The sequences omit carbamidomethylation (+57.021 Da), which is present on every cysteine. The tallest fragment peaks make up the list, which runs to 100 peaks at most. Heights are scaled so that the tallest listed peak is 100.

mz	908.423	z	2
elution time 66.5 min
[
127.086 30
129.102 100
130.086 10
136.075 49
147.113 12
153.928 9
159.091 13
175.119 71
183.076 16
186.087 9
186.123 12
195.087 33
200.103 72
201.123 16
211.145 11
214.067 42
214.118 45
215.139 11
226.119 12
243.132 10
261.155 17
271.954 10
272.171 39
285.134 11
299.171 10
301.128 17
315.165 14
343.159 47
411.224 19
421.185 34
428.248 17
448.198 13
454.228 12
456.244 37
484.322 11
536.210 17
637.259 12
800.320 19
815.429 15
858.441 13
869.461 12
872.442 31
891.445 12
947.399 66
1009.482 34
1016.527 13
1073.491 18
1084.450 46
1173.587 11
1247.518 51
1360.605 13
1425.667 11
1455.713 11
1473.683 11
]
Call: GGVELIYHFYTDCNK, probability 99%
Chemical formula: C82H118N20O25S
Share of listed intensity explained: 51%
Bonds covered: 12 of 14
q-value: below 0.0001
From protein: Ubiquinone biosynthesis protein (DPMN_170032, A0A9D4IB67)
Taxon: Dreissena polymorpha
Stretches of unproven order: G1-V3
Matched peaks: 147.113 -> y1 +K, 261.155 -> y2 +N, 421.185 -> y3 +C, 536.210 -> y4 +D, 637.259 -> y5 +T, 800.320 -> y6 +Y, 947.399 -> y7 +F, 1084.450 -> y8 +H, 1247.518 -> y9 +Y, 1360.605 -> y10 +I, 1473.683 -> y11 +L, 214.118 -> b3 +GGV, 343.159 -> b4 +E, 456.244 -> b5 +L, 869.461 -> b8 +IYH, 1016.527 -> b9 +F, 129.102 -> y1-18, 130.086 -> y1-17, 186.123 -> a3, 315.165 -> a4, 428.248 -> a5, 448.198 -> internal YHF, 136.075 -> Imm-Y

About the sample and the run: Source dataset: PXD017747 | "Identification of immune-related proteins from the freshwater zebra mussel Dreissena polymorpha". organism=Dreissena polymorpha. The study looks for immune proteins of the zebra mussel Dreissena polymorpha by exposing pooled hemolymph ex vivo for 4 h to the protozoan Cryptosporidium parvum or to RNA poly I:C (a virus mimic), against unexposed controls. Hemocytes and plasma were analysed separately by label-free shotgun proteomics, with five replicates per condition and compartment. Protease for the digest: trypsin. Instrument of acquisition: Q Exactive HF.